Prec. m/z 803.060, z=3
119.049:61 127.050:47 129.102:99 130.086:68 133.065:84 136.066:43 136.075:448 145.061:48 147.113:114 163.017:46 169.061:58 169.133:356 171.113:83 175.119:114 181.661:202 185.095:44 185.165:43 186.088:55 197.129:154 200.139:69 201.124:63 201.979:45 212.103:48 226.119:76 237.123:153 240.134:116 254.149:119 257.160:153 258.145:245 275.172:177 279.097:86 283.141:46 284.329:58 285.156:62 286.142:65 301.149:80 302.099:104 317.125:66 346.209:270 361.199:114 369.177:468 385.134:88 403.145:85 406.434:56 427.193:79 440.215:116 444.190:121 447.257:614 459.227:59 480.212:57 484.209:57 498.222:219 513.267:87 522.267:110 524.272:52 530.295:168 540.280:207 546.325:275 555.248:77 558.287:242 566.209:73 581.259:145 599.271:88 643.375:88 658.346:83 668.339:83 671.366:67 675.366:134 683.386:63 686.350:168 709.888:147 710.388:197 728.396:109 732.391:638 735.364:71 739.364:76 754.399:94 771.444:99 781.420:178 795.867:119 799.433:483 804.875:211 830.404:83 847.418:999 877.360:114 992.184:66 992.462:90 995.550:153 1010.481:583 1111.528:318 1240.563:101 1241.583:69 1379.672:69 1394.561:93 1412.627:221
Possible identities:
1. LGSSGGVLGAPVGDETYDGEVTAQK (0.99)
Chemical formula: C102H163N27O40; Monoisotopic mass: 2406.1551 Da; Intensity explained: 72%; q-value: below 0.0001; Species: Mycobacterium tuberculosis; Neutral mass: 2406.158 Da; Residues the ladder does not order: L1-G2, S4-V7, L8-G9, P11-V12, G13-D14
Assignments: y8 (847.418); y7 (732.391); y4 (447.257); y9 (1010.481); b10 (799.433); int PVGD (369.177); immonium Y (136.075); int PV-CO (169.133); y10 (1111.528); y5 (546.325); y3 (346.209); b3 (258.145); b7 (558.287); y13 (1412.627); int PVGDE (498.222); y15++ (804.875); b7-H2O (540.280); b9-H2O (710.388); b10-H2O (781.420); y2 (275.172); a7 (530.295); int PV (197.129); b12 (995.550); y2-H2O (257.160); y6 (675.366); int PVG (254.149); y15-H2O++ (795.867); b3-H2O (240.134); y1 (147.113); b9 (728.396); int GDE (302.099); y11 (1240.563); y1-H2O (129.102); y9-H2O (992.462); int PVGDET (599.271); int YD (279.097); int GDET (403.145); y6-NH3 (658.346); b2 (171.113); int TAQ (301.149); int GAP (226.119); b16-H2O (1379.672); y1-NH3 (130.086); int GEV (286.142); int VT (201.124); int GS (145.061); int GS-H2O (127.050); int TAQ-H2O (283.141)

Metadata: The analysed material came from Mycobacterium tuberculosis H37Rv. Peptides were generated by digestion with trypsin. The mass spectrometer used for acquisition was Orbitrap Eclipse.